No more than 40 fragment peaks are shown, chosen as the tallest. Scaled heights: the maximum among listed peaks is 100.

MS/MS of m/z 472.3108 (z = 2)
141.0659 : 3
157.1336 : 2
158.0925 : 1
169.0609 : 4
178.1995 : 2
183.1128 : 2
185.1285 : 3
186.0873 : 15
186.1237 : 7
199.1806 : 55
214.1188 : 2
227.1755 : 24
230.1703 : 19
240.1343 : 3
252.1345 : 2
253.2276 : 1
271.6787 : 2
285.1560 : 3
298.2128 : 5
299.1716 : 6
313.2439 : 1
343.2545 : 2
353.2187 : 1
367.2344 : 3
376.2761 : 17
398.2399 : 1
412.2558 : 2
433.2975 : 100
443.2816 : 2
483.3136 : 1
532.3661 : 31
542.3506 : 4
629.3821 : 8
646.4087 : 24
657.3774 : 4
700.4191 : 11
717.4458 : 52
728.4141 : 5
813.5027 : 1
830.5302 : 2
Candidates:
1. IIANVGK(tmt): 99%
Chemical formula: C40[13C]4H79N10[15N]O11
Calculated mass: 942.6065 Da
Error: +0.6 ppm
Bonds covered: 6 of 6
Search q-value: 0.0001
Protein: Protein mono-ADP-ribosyltransferase PARP9 (Parp9, Q8CAS9)
Residues: 170-176
Observed mass: 942.607 Da
Order not fixed by the main ion series: none
Ion assignments:
mz,ion
376.2761,y1
433.2975,y2
532.3661,y3
646.4087,y4
717.4458,y5
830.5302,y6
227.1755,b2
298.2128,b3
412.2558,b4
629.3821,y4-NH3
700.4191,y5-NH3
813.5027,y6-NH3
199.1806,a2
157.1336,internal-IA-CO
158.0925,internal-AN-CO
185.1285,internal-IA
186.0873,internal-AN
186.1237,internal-NV-CO
214.1188,internal-NV
285.1560,internal-ANV
299.1716,internal-IAN
398.2399,internal-IANV
230.1703,whole tag

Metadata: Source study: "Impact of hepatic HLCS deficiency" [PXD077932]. Source organism: Mus musculus. Sample details: run type: fraction series; material: liver; genotype: Hlcs floxed; time: 24 h fasted; tmt mix: eGFP-injected control and iCre-injected Hlcs liver knockout; fraction: 4. The enzyme used for digestion was trypsin. Mass spectrometer: Orbitrap Fusion Lumos. Fragmentation method: HCD.